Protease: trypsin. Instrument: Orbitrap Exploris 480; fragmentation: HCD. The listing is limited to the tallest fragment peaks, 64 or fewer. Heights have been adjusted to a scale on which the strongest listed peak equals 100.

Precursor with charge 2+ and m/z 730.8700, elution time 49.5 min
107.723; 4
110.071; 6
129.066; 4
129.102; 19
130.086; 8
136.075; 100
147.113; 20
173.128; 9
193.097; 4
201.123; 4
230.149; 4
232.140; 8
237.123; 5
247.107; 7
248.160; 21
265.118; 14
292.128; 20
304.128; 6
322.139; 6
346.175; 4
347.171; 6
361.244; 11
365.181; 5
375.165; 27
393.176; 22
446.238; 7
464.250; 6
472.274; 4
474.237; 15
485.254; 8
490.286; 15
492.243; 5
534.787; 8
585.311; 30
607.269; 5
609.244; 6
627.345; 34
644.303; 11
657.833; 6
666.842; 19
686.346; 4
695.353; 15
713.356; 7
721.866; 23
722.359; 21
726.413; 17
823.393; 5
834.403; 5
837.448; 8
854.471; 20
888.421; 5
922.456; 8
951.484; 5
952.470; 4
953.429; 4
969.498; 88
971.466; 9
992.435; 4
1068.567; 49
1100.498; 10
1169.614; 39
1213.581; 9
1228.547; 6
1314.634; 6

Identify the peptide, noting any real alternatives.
{"AGYTVDQVHELTK": "very high"}

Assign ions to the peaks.
110.07: H immonium
129.07: b2
129.10: y1-H2O
130.09: y1-NH3
136.08: Y immonium
147.11: y1
173.13: internal-TV-CO
201.12: internal-TV
230.15: y2-H2O
237.12: internal-YT-CO
247.11: internal-YT-H2O
248.16: y2
265.12: internal-YT
292.13: b3
304.13: internal-GYT-H2O
322.14: internal-GYT
361.24: y3
365.18: a4
375.17: b4-H2O
393.18: b4
464.25: a5
472.27: y4-H2O
474.24: b5-H2O
485.25: y8++
490.29: y4
492.24: b5
534.79: y9++
585.31: y10++
607.27: b6
627.35: y5
657.83: y11-H2O++
666.84: y11++
686.35: y12-H2O++
695.35: y12++
721.87: p-H2O++
722.36: p-NH3++
726.41: y6
834.40: b8
837.45: y7-NH3
854.47: y7
951.48: y8-H2O
952.47: y8-NH3
969.50: y8
1068.57: y9
1100.50: b10
1169.61: y10
1213.58: b11
1314.63: b12

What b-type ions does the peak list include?
b2, b3, b4, b5, b6, b8, b10, b11 and b12.

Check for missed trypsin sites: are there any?
Count: 0.

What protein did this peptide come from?
Carbamoyl-phosphate synthase (Glutamine-hydrolyzing) large subunit (carB, A0AB37MED8, Bacteroides intestinalis), residues 436 to 448 (other genes whose proteins hold it: 2).

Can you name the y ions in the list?
y1, y2, y3, y4, y5, y6, y7, y8, y9, y10, y11 and y12.